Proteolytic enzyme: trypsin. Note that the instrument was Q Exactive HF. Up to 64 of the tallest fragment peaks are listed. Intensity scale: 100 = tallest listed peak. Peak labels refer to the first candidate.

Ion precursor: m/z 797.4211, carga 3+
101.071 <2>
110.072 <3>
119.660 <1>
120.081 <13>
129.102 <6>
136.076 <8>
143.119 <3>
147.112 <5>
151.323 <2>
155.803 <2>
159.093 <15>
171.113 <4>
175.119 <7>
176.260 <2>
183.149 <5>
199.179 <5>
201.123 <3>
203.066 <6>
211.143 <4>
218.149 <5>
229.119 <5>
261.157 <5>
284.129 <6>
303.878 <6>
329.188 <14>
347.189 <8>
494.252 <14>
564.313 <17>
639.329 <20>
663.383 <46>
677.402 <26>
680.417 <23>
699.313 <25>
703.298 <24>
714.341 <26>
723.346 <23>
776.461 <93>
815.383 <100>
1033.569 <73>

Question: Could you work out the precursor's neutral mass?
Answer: The value is 2389.241 Da, the product of (m/z − 1.00728) and 3.

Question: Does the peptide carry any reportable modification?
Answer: No modification to report.

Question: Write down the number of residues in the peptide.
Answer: Residue count: 22.

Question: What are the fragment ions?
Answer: 147.112: y1 +K, 218.149: y2 +A, 347.189: y3 +E, 494.252: y4 +F, 714.341: y6 +GY, 815.383: y7 +T, 211.143: b2 +IP, 564.313: b6, 677.402: b7 +I, 776.461: b8 +V, 1033.569: b10 +WA, 129.102: y1-H2O, 201.123: y2-NH3, 329.188: y3-H2O, 183.149: a2, 143.119: int. AV-CO, 171.113: int. AV, 203.066: int. SD, 101.071: imm Q, 120.081: imm F, 136.076: imm Y, 159.093: imm W

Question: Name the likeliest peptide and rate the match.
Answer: IPPGQAIVWAVSDQITGYFEAK
Match confidence: 99%

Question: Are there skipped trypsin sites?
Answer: There are none.

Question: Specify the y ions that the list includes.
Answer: y1, y2, y3, y4, y6 and y7.

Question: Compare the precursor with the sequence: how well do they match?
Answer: Compared with the calculated m/z (797.4179), the error amounts to +4.0 ppm.